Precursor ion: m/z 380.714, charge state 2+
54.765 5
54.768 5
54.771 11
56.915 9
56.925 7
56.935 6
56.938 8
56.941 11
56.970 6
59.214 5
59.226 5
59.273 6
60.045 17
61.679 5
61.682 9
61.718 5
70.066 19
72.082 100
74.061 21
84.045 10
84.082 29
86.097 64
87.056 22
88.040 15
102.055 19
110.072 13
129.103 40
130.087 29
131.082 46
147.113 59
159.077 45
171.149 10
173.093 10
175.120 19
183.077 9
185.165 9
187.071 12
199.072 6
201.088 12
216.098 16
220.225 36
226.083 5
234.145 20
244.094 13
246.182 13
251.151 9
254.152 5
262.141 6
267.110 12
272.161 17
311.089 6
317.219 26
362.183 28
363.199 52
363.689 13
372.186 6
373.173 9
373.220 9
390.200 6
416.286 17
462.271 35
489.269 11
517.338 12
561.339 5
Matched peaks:
72.082	immonium V
86.097	immonium L/I
147.113	y1
131.082	a2
159.077	b2
129.103	y1-H2O
130.087	y1-NH3
84.082	immonium K-NH3
60.045	a1
272.161	b3
88.040	immonium D
489.269	y4
84.045	immonium Q-NH3
373.173	y3-NH3
262.141	y2
372.186	y3-H2O
390.200	y3
254.152	b3-H2O
Call: SALVQDK - more likely than not, 80%; or NETVAVK - less likely, 5%; or anything else - less likely, 15%

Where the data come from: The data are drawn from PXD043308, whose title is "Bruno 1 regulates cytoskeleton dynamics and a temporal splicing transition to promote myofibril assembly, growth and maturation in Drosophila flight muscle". The biological material was derived from Drosophila melanogaster. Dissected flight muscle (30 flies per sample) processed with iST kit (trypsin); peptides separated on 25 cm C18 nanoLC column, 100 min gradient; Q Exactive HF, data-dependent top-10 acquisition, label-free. Conditions of this sample: material: flight muscle. Enzyme: trypsin. The instrument in this experiment was Q Exactive HF; ions were fragmented by HCD.